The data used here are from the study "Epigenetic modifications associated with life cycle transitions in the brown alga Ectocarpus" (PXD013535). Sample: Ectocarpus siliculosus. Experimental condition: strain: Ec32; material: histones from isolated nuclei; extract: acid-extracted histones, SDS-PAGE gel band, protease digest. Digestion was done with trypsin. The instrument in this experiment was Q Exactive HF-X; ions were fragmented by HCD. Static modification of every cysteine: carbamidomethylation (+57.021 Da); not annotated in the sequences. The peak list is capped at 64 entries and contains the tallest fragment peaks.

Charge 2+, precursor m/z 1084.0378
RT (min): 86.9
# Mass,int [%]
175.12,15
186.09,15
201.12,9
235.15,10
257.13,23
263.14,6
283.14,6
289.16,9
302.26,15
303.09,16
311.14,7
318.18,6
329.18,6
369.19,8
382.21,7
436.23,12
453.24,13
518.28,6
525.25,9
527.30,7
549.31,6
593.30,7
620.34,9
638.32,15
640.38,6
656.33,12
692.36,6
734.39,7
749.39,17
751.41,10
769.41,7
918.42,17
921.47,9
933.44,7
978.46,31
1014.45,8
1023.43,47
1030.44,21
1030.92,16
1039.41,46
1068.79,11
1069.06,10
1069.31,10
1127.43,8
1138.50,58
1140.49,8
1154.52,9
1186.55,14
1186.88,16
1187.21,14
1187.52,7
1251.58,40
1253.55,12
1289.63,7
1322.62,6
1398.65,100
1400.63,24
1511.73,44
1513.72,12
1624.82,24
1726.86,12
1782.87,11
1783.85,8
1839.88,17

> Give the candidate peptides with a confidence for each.
GQAAGGTLIFLCGGDEALFNR 0.99

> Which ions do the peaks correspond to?
175.12 → y1 +R
289.16 → y2 +N
436.23 → y3 +F
549.31 → y4 +L
620.34 → y5 +A
749.39 → y6 +E
978.46 → y9 +GGD
1138.50 → y10 +C
1251.58 → y11 +L
1398.65 → y12 +F
1511.73 → y13 +I
1624.82 → y14 +L
1782.87 → y16 +GT
1839.88 → y17 +G
186.09 → b2 +GQ
257.13 → b3 +A
656.33 → b8
769.41 → b9 +I
311.14 → b4-17
525.25 → b7-18
638.32 → b8-18
751.41 → b9-18
329.18 → internal GGTL

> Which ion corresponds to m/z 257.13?
m/z 257.13 is labelled b3, which refers to the first 3 residues (GQA), charge 1+.

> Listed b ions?
b2, b3, b8 and b9.

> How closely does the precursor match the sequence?
A theoretical m/z of 1084.0337 puts the error at +3.8 ppm.